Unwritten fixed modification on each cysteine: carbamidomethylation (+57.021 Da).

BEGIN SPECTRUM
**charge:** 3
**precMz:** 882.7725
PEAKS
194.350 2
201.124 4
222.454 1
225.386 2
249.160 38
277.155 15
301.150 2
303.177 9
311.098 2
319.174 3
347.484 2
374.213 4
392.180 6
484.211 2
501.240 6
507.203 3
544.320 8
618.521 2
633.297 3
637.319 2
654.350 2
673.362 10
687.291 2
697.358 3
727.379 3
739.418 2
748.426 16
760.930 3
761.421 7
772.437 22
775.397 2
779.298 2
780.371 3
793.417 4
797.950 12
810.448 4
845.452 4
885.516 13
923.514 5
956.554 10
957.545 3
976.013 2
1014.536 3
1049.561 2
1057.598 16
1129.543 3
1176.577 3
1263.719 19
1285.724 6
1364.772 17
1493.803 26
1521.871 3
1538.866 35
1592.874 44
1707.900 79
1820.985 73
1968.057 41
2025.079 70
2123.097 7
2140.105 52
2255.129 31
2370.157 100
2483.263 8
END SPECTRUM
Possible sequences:
1. YLDDN(+0.98)GFLDVETPILGRPTPEGAR (0.90)
Mods: deamidation on N5
Formula: C117H180N30O40
Monoisotopic mass: 2645.2973 Da
Error: -0.6 ppm
Share of listed intensity explained: 72%
Protein: Aspartate--tRNA(Asp/Asn) ligase (aspS, Q51422)
Residues: 154-177
Species: Pseudomonas aeruginosa
Precursor neutral mass: 2645.296 Da
Stretches of unproven order: P13-R17, P18-E21, G22-R24
Interpreted peaks: 249.160 [a2], 277.155 [b2], 303.177 [y3], 392.180 [b3], 507.203 [b4], 727.379 [y7], 845.452 [y16-H2O(2+)], 976.013 [y18-NH3(2+)], 1176.577 [y22-H2O(2+)], 1263.719 [y12], 1364.772 [y13], 1493.803 [y14], 1592.874 [y15], 1707.900 [y16], 1820.985 [y17], 1968.057 [y18], 2025.079 [y19], 2140.105 [y20], 2255.129 [y21], 2370.157 [y22], 2483.263 [y23]

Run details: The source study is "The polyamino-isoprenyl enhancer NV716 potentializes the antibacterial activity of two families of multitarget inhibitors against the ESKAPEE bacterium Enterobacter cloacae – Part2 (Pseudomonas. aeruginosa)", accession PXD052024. The sample analysed here came from Pseudomonas aeruginosa BWHPSA046. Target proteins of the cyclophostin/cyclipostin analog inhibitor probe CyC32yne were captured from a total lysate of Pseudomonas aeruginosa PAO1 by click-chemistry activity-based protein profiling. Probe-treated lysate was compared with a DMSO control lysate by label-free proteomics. Recorded for this sample: strain: PAO1; material: total cell lysate; extract: streptavidin enrichment of desthiobiotin-clicked proteins. Peptides were generated by digestion with trypsin. The instrument was Q Exactive Plus. Fragments with a clear isotope pattern were recalculated as singly charged ions.